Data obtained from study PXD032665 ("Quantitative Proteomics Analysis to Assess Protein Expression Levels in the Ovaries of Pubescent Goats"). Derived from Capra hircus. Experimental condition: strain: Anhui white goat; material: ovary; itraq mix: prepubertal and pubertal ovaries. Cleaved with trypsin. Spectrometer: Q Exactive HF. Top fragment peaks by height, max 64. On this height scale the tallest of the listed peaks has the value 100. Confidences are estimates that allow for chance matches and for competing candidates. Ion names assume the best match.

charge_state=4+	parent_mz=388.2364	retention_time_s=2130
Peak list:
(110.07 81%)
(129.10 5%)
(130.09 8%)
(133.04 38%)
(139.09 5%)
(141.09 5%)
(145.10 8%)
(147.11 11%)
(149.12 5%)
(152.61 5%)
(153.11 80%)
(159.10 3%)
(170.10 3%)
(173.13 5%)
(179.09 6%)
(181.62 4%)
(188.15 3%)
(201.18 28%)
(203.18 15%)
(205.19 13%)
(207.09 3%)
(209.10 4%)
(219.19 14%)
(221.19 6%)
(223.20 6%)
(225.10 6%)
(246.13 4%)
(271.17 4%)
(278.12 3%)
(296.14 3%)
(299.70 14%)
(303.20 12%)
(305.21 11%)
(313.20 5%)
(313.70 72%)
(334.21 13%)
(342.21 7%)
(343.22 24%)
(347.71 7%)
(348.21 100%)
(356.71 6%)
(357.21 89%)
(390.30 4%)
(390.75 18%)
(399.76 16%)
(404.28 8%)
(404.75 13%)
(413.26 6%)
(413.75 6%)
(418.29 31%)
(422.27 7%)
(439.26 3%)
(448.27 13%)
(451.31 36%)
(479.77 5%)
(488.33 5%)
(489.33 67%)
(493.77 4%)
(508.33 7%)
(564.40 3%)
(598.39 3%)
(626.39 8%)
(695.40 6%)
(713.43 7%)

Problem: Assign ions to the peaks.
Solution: 451.31 -> y1 +K[iTRAQ8plex]; 564.40 -> y2 +L; 418.29 -> b1 +[iTRAQ8plex]-L; 489.33 -> b2 +A; 626.39 -> b3 +H; 313.70 -> b3^2; 713.43 -> b4 +S; 357.21 -> b4^2; 413.75 -> b5^2 +I; 493.77 -> b6^2 +C[Carbamidomethyl]; 695.40 -> b4-18; 348.21 -> b4-18^2; 404.75 -> b5-18^2; 390.30 -> a1; 598.39 -> a3; 209.10 -> internal AH; 278.12 -> internal AHS-18; 296.14 -> internal AHS; 110.07 -> imm. H; 133.04 -> imm. C(cam); 305.21 -> whole tag

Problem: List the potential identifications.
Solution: [iTRAQ8plex]-LAHSIC[Carbamidomethyl]LK[iTRAQ8plex]
Confidence: 99%
Not ruled out: none in contention

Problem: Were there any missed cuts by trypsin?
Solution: It has none.